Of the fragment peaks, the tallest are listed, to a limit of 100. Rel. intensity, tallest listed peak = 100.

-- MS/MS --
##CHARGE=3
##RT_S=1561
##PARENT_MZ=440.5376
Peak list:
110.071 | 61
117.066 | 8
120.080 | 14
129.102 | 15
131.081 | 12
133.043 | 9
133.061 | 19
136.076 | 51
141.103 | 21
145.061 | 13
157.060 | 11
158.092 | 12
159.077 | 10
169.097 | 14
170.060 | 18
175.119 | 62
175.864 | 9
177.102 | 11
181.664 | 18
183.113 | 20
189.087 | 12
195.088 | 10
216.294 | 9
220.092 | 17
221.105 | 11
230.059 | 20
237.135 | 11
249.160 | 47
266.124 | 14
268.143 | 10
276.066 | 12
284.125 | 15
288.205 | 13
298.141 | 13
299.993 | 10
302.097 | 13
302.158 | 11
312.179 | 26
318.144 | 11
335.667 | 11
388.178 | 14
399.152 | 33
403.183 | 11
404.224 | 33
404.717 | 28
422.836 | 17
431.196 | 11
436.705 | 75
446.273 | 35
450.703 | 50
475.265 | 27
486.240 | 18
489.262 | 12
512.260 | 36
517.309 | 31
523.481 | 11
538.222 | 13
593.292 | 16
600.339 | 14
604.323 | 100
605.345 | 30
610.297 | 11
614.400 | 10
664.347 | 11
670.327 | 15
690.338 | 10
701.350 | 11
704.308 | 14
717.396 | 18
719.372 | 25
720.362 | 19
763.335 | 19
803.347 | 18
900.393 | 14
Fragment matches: 133.061 is y2 +GG, 220.092 is y3 +S, 169.097 is b2 +PA, 284.125 is b3 +D, 399.152 is b4 +D, 318.144 is b6++ +VH, 763.335 is b8 +AG, 900.393 is b9 +H, 450.703 is b9++, 141.103 is a2, 110.071 is imm(H)
Ranking:
* PADDVHAGHVTSGG	very high, 99%
Bonds covered: 8 of 13
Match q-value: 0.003
Neutral mass: 1318.591 Da
Order not fixed by the main ion series: P1-A2, V5-H6, A7-G8, V10-T11

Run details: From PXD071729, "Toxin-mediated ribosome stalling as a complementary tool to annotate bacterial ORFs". The sample under study is from Mycobacterium tuberculosis H37Rv. Digestion of the proteins employed trypsin. Measurements were performed with Orbitrap Eclipse as the instrument.